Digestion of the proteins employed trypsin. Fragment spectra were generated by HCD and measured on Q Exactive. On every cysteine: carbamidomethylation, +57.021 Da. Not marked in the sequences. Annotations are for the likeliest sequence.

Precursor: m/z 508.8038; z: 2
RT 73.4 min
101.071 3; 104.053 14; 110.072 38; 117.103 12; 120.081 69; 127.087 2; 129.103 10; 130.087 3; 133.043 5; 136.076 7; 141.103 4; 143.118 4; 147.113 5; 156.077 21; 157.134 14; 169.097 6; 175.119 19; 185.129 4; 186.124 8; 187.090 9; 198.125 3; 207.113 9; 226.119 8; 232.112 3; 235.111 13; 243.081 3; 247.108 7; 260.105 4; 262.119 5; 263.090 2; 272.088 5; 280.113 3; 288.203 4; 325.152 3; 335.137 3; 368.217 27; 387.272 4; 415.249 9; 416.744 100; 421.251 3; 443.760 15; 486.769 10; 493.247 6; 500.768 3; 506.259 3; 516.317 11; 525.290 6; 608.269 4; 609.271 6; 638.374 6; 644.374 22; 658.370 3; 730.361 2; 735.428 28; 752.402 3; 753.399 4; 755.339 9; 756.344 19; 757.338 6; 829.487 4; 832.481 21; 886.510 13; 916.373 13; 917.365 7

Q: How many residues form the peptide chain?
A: It has 9 residues.

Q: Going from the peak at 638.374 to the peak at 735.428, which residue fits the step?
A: Observed difference: 97.054. Matching residue: proline (P). Residue mass: 97.053.

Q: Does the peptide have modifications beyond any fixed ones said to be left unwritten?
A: No reportable modification.

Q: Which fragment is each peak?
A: 416.744 = y(7) 2+, 110.072 = imm H, 735.428 = y(6), 368.217 = y(6) 2+, 832.481 = y(7), 175.119 = y(1), 157.134 = a(2), 525.290 = y(4), 638.374 = y(5), 185.129 = b(2), 658.370 = PPINVH internal

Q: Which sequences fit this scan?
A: ALPPINVHR - 99%

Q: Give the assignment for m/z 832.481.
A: m/z 832.481 = y(7); the last 7 residues (PPINVHR), charge 1+.

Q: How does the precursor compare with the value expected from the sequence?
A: Expected m/z 508.8036; deviation +0.3 ppm.